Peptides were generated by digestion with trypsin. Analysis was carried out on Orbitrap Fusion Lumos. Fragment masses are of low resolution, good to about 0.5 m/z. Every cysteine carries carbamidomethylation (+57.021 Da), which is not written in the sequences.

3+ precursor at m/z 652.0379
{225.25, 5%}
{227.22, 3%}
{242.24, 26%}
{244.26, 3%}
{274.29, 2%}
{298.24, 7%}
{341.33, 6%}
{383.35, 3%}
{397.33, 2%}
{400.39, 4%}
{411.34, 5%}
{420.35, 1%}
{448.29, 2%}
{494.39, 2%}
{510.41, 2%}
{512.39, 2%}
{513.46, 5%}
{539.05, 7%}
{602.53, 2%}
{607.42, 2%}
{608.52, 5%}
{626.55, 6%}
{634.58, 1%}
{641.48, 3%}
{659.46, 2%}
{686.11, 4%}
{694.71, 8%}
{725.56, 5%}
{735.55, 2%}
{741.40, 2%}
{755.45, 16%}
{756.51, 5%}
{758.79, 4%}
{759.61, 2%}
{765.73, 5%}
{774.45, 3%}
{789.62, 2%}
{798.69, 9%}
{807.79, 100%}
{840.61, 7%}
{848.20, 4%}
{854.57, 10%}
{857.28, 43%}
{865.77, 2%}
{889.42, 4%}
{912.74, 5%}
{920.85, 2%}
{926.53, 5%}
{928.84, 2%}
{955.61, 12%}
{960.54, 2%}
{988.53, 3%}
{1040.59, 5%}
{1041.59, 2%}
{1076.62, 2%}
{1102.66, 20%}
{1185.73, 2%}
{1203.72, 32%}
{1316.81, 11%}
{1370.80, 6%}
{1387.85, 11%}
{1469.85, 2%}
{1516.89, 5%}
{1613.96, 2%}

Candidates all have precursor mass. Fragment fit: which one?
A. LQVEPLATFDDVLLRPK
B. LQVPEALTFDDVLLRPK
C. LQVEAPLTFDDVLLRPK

Option B. Matched b and y ions per candidate: 19 for A, 22 for B and 18 for C.

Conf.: very strong, 99%
Assignments:
225.25: b2-17
227.22: y2-17
242.24: b2
244.26: y2
341.33: b3
383.35: y3-17
400.39: y3
513.46: y4
602.53: y10^2
608.52: y5-18
626.55: y5
694.71: y12^2
725.56: y6
798.69: y14-18^2
807.79: y14^2
840.61: y7
857.28: y15^2
955.61: y8
1102.66: y9
1203.72: y10
1316.81: y11
1370.80: y12-17
1387.85: y12
1516.89: y13
1613.96: y14